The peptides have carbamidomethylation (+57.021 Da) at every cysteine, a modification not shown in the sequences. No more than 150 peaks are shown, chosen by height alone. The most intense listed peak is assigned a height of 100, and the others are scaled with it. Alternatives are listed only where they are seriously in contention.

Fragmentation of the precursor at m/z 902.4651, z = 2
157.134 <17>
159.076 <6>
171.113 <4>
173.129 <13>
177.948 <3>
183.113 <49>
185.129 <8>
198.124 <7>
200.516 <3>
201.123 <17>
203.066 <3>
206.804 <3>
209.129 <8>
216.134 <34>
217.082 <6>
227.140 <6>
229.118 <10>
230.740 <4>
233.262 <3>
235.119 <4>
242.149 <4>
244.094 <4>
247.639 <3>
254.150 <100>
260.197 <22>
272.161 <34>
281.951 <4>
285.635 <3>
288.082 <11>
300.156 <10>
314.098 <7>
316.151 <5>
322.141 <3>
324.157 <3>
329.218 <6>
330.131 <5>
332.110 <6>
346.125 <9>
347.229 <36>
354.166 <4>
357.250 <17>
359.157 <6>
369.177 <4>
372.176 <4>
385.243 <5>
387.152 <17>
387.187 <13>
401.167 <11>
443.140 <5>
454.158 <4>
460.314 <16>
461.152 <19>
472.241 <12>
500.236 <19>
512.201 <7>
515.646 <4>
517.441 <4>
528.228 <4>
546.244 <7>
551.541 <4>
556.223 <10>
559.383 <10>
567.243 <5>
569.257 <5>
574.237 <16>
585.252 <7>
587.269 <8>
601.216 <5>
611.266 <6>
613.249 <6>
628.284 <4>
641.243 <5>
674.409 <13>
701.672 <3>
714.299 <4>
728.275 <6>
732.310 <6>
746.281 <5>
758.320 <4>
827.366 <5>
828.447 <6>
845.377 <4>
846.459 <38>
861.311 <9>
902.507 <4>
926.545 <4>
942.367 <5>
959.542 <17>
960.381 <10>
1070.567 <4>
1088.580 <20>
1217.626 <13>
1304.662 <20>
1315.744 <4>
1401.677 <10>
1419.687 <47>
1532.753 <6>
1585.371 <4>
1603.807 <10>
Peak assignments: 260.197 (y2 +KL), 347.229 (y3 +S), 460.314 (y4 +I), 559.383 (y5 +V), 674.409 (y6 +D), 846.459 (y8 +GD), 959.542 (y9 +I), 1088.580 (y10 +E), 1217.626 (y11 +E), 1304.662 (y12 +S), 1419.687 (y13 +D), 1603.807 (y15 +AI), 201.123 (b2 +LS), 272.161 (b3 +A), 385.243 (b4 +I), 329.218 (y3-H2O), 828.447 (y8-H2O), 1070.567 (y10-H2O), 1401.677 (y13-H2O), 183.113 (b2-H2O), 254.150 (b3-H2O), 173.129 (a2), 357.250 (a4), 157.134 (int(AI-CO)), 159.076 (int(SA)), 171.113 (int(IG)), 185.129 (int(AI)), 198.124 (int(SK-H2O)), 203.066 (int(DS)), 216.134 (int(SK)), 217.082 (int(SE)), 229.118 (int(ID)), 288.082 (int(GDD)), 300.156 (int(AID)), 314.098 (int(DSE-H2O)), 316.151 (int(IDS)), 330.131 (int(DDV)), 332.110 (int(DSE)), 346.125 (int(SEE)), 354.166 (int(EEI-H2O)), 372.176 (int(EEI)), 387.152 (int(GDDV)), 387.187 (int(SAID)), 401.167 (int(IGDD)), 461.152 (int(DSEE))
Suggested sequence: LSAIDSEEIGDDVISKL - 0.99
Modified residues: none | Theoretical neutral mass: 1802.9149 Da | Explained intensity: 71% | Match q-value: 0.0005 | Taxon: Caenorhabditis elegans

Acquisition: The sample was obtained from Caenorhabditis elegans. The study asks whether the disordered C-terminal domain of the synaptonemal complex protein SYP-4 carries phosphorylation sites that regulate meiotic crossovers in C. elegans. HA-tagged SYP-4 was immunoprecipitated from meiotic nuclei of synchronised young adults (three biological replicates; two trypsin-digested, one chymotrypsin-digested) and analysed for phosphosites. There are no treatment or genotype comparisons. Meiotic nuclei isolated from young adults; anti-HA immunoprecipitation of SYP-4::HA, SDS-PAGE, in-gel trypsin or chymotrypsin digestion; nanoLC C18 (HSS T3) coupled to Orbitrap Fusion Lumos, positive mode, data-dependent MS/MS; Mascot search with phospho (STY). Conditions of this sample: strain: syp-4::ha(ie29); gfp::cosa-1(meIs8); genotype: HA-tagged SYP-4, GFP-tagged COSA-1; material: meiotic nuclei from germline; time: young adult (48 hours after L1); medium: peptone-enriched nematode growth medium with E. coli OP50; treatment: bait: anti-HA antibody (SYP-4::HA); extract: anti-HA immunoprecipitation, in-gel digestion. Protein cleavage by chymotrypsin.